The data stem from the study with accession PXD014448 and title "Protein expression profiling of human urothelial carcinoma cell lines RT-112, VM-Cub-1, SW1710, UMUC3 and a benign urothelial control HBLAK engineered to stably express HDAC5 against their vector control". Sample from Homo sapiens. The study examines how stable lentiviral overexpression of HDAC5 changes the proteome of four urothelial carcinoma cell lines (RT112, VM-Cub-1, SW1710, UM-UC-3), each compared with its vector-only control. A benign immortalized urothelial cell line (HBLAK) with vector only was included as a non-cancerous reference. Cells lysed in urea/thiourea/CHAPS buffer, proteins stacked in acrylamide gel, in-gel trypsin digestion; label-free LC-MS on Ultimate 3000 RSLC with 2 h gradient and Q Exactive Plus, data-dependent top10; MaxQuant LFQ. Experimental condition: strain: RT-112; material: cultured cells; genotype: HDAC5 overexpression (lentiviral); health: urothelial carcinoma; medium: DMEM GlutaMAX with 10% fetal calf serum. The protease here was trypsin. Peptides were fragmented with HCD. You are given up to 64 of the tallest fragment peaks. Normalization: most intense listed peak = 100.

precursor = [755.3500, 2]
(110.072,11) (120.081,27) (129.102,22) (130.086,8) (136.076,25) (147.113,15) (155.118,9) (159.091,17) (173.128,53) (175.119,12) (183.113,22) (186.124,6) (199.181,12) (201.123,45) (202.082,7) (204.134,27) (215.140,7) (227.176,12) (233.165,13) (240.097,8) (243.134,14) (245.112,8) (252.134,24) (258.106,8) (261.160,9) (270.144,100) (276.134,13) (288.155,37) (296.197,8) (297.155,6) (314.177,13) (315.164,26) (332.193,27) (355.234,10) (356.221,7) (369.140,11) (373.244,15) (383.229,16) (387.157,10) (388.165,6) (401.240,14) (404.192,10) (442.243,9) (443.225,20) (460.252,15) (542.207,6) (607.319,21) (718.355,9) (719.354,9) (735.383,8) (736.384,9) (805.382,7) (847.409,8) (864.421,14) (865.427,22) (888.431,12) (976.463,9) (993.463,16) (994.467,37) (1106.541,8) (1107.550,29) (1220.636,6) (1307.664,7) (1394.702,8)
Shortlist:
- NSLC[+57.0215]FPEDAEISK (0.90)
Explained intensity: 12%; Bonds covered: 4 of 12; Species: Homo sapiens; Order taken from the database: N1-S2, C4-F5, P6-S12
Labelled peaks: 147.113 -> y1; 888.431 -> y8; 202.082 -> b2; 315.164 -> b3; 129.102 -> y1-18; 130.086 -> y1-17; 297.155 -> b3-18; 120.081 -> Imm-F